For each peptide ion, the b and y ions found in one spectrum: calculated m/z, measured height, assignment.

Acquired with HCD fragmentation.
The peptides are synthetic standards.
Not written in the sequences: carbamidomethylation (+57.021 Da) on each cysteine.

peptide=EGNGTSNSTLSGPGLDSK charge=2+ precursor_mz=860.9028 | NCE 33
	x=147.11 y=6 y1
	x=187.07 y=4 b2
	x=234.14 y=33 y2
	x=301.11 y=6 b3
	x=349.17 y=40 y3
	x=358.14 y=4 b4
	x=459.18 y=3 b5
	x=462.26 y=9 y4
	x=519.28 y=7 y5
	x=616.33 y=60 y6
	x=660.26 y=2 b7
	x=673.35 y=90 y7
	x=747.29 y=2 b8
	x=760.38 y=100 y8
	x=873.47 y=41 y9
	x=974.52 y=35 y10
	x=1061.55 y=36 y11
	x=1175.59 y=24 y12
	x=1262.62 y=37 y13
	x=1363.67 y=8 y14
	x=1420.69 y=8 y15

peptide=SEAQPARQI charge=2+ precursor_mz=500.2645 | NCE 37
	x=217.08 y=51 b2
	x=288.12 y=12 b3
	x=292.68 y=6 y5++
	x=416.26 y=3 y3
	x=487.30 y=5 y4
	x=584.35 y=100 y5
	x=712.41 y=9 y6
	x=783.45 y=21 y7

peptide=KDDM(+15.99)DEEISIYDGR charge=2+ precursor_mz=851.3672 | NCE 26
	x=232.14 y=100 y2
	x=244.13 y=8 b2
	x=347.17 y=13 y3
	x=359.16 y=27 b3
	x=510.23 y=35 y4
	x=621.22 y=34 b5
	x=623.31 y=26 y5
	x=710.35 y=56 y6
	x=750.26 y=9 b6
	x=823.43 y=40 y7
	x=952.47 y=27 y8
	x=992.39 y=26 b8
	x=1081.52 y=43 y9
	x=1192.50 y=12 b10
	x=1196.54 y=14 y10
	x=1343.58 y=14 y11
	x=1458.61 y=12 y12
	x=1470.59 y=38 b12
	x=1573.63 y=20 y13

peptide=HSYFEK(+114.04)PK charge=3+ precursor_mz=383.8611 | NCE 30
	x=147.11 y=19 y1
	x=225.10 y=47 b2
	x=244.17 y=100 y2
	x=388.16 y=53 b3
	x=486.30 y=28 y3
	x=535.23 y=22 b4
	x=615.35 y=9 y4
	x=664.27 y=15 b5
	x=762.41 y=1 y5

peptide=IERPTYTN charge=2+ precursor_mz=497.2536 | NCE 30
	x=133.06 y=100 y1
	x=234.11 y=91 y2
	x=243.13 y=7 b2
	x=380.70 y=6 b6++
	x=399.24 y=27 b3
	x=431.23 y=16 b7++
	x=595.27 y=6 y5
	x=597.34 y=32 b5
	x=751.37 y=16 y6
	x=760.40 y=64 b6
	x=861.45 y=54 b7
	x=880.42 y=18 y7

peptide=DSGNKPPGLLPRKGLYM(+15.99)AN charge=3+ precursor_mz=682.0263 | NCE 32
	x=133.06 y=62 y1
	x=203.07 y=30 b2
	x=204.10 y=40 y2
	x=260.09 y=5 b3
	x=351.13 y=16 y3
	x=374.13 y=33 b4
	x=377.18 y=2 b8++
	x=433.72 y=6 b9++
	x=490.26 y=2 b10++
	x=502.23 y=8 b5
	x=514.20 y=4 y4
	x=533.28 y=7 y9++
	x=599.28 y=9 b6
	x=616.84 y=3 b12++
	x=680.89 y=2 b13++
	x=709.40 y=3 b14++
	x=723.40 y=23 y13++
	x=753.35 y=17 b8
	x=765.94 y=10 b15++
	x=771.93 y=100 y14++
	x=835.97 y=7 y15++
	x=847.47 y=13 b16++
	x=866.44 y=30 b9
	x=920.99 y=8 b17++
	x=921.51 y=11 y17++
	x=956.51 y=5 b18++
	x=979.52 y=7 b10
	x=1065.55 y=14 y9

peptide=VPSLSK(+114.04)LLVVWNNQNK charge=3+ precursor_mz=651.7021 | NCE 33
	x=147.11 y=6 y1
	x=197.13 y=13 b2
	x=261.16 y=38 y2
	x=284.16 y=5 b3
	x=389.21 y=39 y3
	x=397.24 y=6 b4
	x=402.19 y=6 y6++
	x=420.25 y=8 b7++
	x=451.73 y=6 y7++
	x=476.79 y=11 b8++
	x=484.28 y=4 b5
	x=503.26 y=13 y4
	x=526.33 y=5 b9++
	x=617.30 y=49 y5
	x=726.41 y=7 b6
	x=803.38 y=100 y6
	x=839.50 y=27 b7
	x=902.45 y=78 y7
	x=952.58 y=33 b8
	x=1001.52 y=36 y8
	x=1051.65 y=19 b9
	x=1114.60 y=12 y9
	x=1150.72 y=5 b10
	x=1227.68 y=4 y10